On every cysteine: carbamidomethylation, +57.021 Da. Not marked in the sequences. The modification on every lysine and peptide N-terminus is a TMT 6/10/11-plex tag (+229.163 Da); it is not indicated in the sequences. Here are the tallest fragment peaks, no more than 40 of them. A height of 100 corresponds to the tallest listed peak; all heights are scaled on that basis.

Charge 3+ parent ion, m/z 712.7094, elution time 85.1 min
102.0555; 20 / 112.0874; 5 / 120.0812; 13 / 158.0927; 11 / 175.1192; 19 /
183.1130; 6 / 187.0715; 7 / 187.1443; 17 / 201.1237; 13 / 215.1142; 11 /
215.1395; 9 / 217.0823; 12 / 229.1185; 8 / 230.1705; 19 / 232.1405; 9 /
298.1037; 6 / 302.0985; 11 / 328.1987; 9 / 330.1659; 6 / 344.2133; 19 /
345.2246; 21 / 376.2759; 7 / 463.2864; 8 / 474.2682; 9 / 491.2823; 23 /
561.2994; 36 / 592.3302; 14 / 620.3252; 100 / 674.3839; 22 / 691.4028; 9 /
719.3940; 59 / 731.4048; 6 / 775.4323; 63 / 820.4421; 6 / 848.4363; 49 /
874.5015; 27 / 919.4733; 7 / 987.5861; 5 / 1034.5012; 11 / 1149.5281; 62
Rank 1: NFEVEADDLVTISELGR [0.99]
Molecular formula: C90[13C]4H151N22[15N]O33
Calculated mass: 2135.0949 Da
Share of listed intensity explained: 98%
Backbone bonds with an ion: 16 of 16
Residues whose order the peaks leave open: none
Peak labels:
102.0555; 20 = immonium E / 112.0874; 5 = immonium R-17 / 120.0812; 13 = immonium F / 158.0927; 11 = y1-17 / 175.1192; 19 = y1 /
183.1130; 6 = int(VT-18) / 187.0715; 7 = int(AD) / 187.1443; 17 = int(TI-28) / 201.1237; 13 = int(VT) / 215.1142; 11 = y2-17 /
215.1395; 9 = int(TI) / 217.0823; 12 = int(SE) / 229.1185; 8 = int(EV) / 230.1705; 19 = cleaved tag / 232.1405; 9 = y2 /
298.1037; 6 = ? / 302.0985; 11 = int(ADD) / 328.1987; 9 = y3-17 / 330.1659; 6 = int(ISE) / 344.2133; 19 = b1 /
345.2246; 21 = y3 / 376.2759; 7 = ? / 463.2864; 8 = a2 / 474.2682; 9 = y4 / 491.2823; 23 = b2 /
561.2994; 36 = y5 / 592.3302; 14 = a3 / 620.3252; 100 = b3 / 674.3839; 22 = y6 / 691.4028; 9 = a4 /
719.3940; 59 = b4 / 731.4048; 6 = ? / 775.4323; 63 = y7 / 820.4421; 6 = a5 / 848.4363; 49 = b5 /
874.5015; 27 = y8 / 919.4733; 7 = b6 / 987.5861; 5 = y9 / 1034.5012; 11 = b7 / 1149.5281; 62 = b8

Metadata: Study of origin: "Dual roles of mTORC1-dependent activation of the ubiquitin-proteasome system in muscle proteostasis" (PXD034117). Sampled organism(s): Mus musculus. Conditions of this sample: material: skeletal muscle. Digest: trypsin. Recorded on Q Exactive HF.